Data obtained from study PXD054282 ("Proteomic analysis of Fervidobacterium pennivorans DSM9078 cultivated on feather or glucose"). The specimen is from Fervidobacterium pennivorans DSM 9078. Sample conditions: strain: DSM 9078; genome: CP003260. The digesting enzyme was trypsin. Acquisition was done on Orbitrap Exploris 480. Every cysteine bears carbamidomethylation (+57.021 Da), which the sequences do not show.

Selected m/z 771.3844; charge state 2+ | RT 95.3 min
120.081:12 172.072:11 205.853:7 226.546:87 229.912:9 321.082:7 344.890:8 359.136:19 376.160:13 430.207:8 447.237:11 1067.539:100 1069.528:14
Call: GNFGVPTVFVSMMR [0.60] / something unlisted [0.40]
Fragment annotation: 120.08 [imm. F] | 172.07 [b2] | 359.14 [b4-17] | 376.16 [b4] | 1067.54 [y9]